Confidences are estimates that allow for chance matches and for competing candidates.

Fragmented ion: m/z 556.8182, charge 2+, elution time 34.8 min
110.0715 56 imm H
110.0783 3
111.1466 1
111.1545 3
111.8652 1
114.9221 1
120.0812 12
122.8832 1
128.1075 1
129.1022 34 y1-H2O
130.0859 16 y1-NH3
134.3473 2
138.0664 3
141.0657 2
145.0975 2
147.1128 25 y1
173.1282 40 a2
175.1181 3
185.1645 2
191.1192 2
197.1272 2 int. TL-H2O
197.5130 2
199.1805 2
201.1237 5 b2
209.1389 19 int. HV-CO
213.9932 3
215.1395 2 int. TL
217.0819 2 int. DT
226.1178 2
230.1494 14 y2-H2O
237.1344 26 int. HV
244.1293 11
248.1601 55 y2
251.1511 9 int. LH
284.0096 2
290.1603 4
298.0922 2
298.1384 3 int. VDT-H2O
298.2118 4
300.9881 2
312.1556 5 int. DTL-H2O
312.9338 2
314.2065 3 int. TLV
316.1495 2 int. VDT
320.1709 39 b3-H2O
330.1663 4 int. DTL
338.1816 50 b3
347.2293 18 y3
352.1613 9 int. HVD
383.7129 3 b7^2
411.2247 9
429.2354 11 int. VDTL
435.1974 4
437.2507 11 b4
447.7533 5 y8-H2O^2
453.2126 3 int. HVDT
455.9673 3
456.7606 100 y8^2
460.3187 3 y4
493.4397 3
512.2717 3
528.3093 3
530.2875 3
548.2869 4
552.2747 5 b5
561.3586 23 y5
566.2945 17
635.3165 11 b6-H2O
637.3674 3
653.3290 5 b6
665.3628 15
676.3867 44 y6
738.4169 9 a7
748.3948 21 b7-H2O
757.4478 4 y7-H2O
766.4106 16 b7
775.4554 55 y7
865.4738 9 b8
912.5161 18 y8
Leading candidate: SLHVDTLVTK - 99%
Modifications: none
Theoretical neutral mass: 1111.6237 Da
Error: -1.7 ppm
Explained intensity: 85%
Observed mass: 1111.622 Da

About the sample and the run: The sample material stems from Homo sapiens. These are HCD spectra.